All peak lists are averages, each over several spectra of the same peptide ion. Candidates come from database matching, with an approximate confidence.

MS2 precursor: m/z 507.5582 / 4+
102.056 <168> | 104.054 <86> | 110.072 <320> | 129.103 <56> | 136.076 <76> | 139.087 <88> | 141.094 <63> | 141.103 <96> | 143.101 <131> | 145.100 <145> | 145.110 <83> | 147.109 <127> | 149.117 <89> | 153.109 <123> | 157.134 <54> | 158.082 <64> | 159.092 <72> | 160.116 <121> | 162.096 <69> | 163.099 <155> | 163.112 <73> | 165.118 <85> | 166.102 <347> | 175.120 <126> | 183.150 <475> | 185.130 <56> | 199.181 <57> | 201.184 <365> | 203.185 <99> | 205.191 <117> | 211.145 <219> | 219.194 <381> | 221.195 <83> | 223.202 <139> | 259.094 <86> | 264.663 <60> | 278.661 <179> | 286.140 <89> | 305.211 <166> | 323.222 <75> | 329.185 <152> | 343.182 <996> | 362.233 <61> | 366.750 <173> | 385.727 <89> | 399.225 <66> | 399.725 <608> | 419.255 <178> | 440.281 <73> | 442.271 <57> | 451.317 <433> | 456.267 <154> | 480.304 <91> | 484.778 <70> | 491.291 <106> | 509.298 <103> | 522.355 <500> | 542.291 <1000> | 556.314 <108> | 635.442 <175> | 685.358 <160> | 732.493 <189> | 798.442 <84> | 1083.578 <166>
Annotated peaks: 451.32 = y1, 522.36 = y2, 635.44 = y3, 732.49 = y4, 366.75 = y4²⁺, 419.26 = b1, 556.31 = b2, 278.66 = b2²⁺, 685.36 = b3, 343.18 = b3²⁺, 798.44 = b4, 399.73 = b4²⁺, 456.27 = b5²⁺, 484.78 = b6²⁺, 1083.58 = b7, 542.29 = b7²⁺, 157.13 = internal-LA-CO, 183.15 = internal-PL-CO, 185.13 = internal-LA, 211.15 = internal-PL, 286.14 = internal-IGD, 399.23 = internal-IIGD, 102.06 = imm. E, 110.07 = imm. H, 305.21 = tag ion
Sequence: [iTRAQ8plex]-NHEIIGDIVPLAK[iTRAQ8plex] (very strong)
Intensity explained: 60% | Species: Escherichia coli | Residues the ladder does not order: I8-V9

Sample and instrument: Organism of origin: Escherichia coli. Fragmentation by HCD.